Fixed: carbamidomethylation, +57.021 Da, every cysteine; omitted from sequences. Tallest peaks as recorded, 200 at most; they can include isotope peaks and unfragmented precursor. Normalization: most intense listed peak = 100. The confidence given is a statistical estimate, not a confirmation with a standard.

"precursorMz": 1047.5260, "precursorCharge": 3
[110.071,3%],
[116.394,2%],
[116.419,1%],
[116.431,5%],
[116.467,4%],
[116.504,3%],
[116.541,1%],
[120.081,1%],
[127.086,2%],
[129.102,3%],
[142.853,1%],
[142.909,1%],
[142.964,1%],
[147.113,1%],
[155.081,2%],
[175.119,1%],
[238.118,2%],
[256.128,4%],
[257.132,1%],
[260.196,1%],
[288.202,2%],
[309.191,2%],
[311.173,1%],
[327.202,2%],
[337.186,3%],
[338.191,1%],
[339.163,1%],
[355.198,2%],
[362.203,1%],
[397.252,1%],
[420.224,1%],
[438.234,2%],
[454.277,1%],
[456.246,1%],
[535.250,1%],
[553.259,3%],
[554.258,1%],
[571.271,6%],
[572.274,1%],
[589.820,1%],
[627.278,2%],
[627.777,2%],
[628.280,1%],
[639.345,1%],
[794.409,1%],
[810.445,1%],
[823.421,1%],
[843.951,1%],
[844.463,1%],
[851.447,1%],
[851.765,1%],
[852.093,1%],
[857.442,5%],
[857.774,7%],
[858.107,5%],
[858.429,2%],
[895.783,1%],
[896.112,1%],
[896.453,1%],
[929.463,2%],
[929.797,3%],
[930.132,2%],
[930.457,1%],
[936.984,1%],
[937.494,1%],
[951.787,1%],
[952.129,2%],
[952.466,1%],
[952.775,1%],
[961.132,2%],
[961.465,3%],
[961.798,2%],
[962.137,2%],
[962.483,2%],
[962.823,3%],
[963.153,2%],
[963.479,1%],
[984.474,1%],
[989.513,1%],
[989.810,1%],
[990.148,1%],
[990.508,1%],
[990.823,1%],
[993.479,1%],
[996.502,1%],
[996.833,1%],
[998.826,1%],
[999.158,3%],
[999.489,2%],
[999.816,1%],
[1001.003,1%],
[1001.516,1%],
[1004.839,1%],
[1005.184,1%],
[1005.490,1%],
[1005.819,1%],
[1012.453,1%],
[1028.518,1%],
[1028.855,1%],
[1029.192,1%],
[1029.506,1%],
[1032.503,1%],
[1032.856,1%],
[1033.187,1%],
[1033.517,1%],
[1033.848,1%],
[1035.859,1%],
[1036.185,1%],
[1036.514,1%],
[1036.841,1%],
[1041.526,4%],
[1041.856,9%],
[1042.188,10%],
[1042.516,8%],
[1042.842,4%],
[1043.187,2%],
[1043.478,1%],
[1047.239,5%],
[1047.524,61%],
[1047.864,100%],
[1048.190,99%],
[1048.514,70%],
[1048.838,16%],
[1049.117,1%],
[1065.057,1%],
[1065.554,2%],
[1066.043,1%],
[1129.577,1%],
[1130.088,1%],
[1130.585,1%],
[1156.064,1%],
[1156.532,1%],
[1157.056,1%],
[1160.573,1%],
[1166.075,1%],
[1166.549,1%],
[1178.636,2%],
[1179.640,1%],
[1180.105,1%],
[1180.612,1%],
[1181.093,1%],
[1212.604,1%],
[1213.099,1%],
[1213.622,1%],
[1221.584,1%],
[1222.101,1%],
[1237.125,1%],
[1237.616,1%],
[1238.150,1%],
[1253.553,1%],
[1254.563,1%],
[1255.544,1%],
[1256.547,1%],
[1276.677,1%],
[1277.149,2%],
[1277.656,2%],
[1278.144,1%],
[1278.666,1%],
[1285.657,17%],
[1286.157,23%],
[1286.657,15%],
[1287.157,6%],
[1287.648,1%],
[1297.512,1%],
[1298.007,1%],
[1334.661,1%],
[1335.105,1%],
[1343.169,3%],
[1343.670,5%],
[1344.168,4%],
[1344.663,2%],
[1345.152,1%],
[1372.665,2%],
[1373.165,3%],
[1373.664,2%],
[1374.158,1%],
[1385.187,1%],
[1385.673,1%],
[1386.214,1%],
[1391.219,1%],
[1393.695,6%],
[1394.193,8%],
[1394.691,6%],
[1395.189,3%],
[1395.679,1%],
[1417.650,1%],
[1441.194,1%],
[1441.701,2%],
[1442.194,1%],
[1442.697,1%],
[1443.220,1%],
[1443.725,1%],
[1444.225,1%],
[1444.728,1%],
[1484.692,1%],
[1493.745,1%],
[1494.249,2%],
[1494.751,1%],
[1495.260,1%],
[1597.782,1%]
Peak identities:
m/z 1047.86: precursor^3+ isotope
m/z 1048.19: precursor^3+ 2nd isotope
m/z 1047.52: precursor^3+
m/z 1286.16: y(22)^2+ isotope
m/z 1285.66: y(22)^2+
m/z 1286.66: y(22)^2+ 2nd isotope
m/z 1042.19: precursor-NH3^3+ isotope
m/z 1041.86: precursor-NH3^3+
m/z 1394.19: y(24)^2+ isotope
m/z 1042.52: precursor-NH3^3+ 2nd isotope
m/z 1394.69: y(24)^2+ 2nd isotope
m/z 571.27: b(6)
m/z 1393.70: y(24)^2+
m/z 1287.16: y(22)^2+ 3rd isotope
m/z 1343.67: y(23)^2+ isotope
m/z 1042.84: precursor-NH3^3+ 3rd isotope
m/z 1041.53: precursor-H2O^3+
m/z 1344.17: y(23)^2+ 2nd isotope
m/z 256.13: b(3)
m/z 1343.17: y(23)^2+
m/z 337.19: b(4)-H2O
m/z 962.82: y(25)^3+ isotope
m/z 110.07: imm. H
m/z 1395.19: y(24)^2+ 3rd isotope
m/z 1373.17: b(25)^2+ isotope
m/z 129.10: y(1)-H2O
m/z 553.26: b(6)-H2O
m/z 327.20: a(4)
m/z 1277.66: y(22)-NH3^2+ isotope
m/z 1344.66: y(23)^2+ 3rd isotope
m/z 1373.66: b(25)^2+ 2nd isotope
m/z 963.15: y(25)^3+ 2nd isotope
m/z 1277.15: y(22)-NH3^2+
m/z 962.48: y(25)^3+
m/z 1372.67: b(25)^2+
m/z 238.12: b(3)-H2O
m/z 355.20: b(4)
m/z 1441.70: b(26)^2+ isotope
m/z 127.09: a(2)
m/z 1065.55: y(18)^2+ isotope
m/z 1178.64: y(10)
m/z 438.23: b(5)-H2O
m/z 155.08: b(2)
m/z 1494.25: y(26)^2+ isotope
m/z 260.20: y(2)
m/z 1065.06: y(18)^2+
m/z 572.27: b(6) isotope
m/z 1180.61: y(20)^2+ isotope
m/z 1494.75: y(26)^2+ 2nd isotope
m/z 1443.73: y(25)^2+ isotope
m/z 456.25: b(5)
m/z 1385.19: y(24)-NH3^2+
m/z 1028.86: y(27)^3+ isotope
m/z 1442.19: b(26)^2+ 2nd isotope
m/z 1444.23: y(25)^2+ 2nd isotope
m/z 1130.09: y(19)^2+ isotope
m/z 1180.11: y(20)^2+
m/z 1001.00: y(17)^2+
m/z 1443.22: y(25)^2+
m/z 936.98: y(16)^2+
m/z 937.49: y(16)^2+ isotope
m/z 1029.19: y(27)^3+ 2nd isotope
m/z 1334.66: y(23)-NH3^2+
m/z 1179.64: y(10) isotope
m/z 810.45: y(7)
m/z 1374.16: b(25)^2+ 3rd isotope
m/z 1493.75: y(26)^2+
m/z 1129.58: y(19)^2+
m/z 589.82: y(10)^2+
m/z 963.48: y(25)^3+ 3rd isotope
m/z 843.95: y(14)^2+
m/z 147.11: y(1)
m/z 454.28: y(4)
m/z 1495.26: y(26)^2+ 3rd isotope
m/z 1441.19: b(26)^2+
m/z 1028.52: y(27)^3+
m/z 1237.13: y(21)^2+
m/z 397.25: y(3)
m/z 338.19: b(4)-H2O isotope
m/z 554.26: b(6)-H2O isotope
m/z 1442.70: b(26)^2+ 3rd isotope
m/z 794.41: y(13)^2+
m/z 1444.73: y(25)^2+ 3rd isotope
m/z 1012.45: b(10)
m/z 120.08: imm. F
m/z 1130.59: y(19)^2+ 2nd isotope
m/z 639.35: y(11)^2+
m/z 257.13: b(3) isotope
m/z 1166.08: b(21)^2+
m/z 1221.58: b(22)-H2O^2+
Peptide call: GPTVTDPNTEKQGEVFYVPRDENLGHLK [near certain]
Calculated mass: 3139.5574 Da
Precursor mass error: -0.4 ppm
Matched intensity: 69%
Measured neutral mass: 3139.556 Da
Stretches of unproven order: G13-E14, F16-Y17, P19-D21, E22-L24

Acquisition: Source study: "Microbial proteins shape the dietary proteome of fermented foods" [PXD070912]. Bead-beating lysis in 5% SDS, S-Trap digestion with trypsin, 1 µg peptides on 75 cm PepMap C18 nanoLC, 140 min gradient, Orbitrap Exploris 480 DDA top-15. Experimental condition: material: tempeh; extract: SDS lysate, S-Trap tryptic peptides. Cleaved with trypsin. Fragment spectra were generated by HCD and measured on Orbitrap Exploris 480.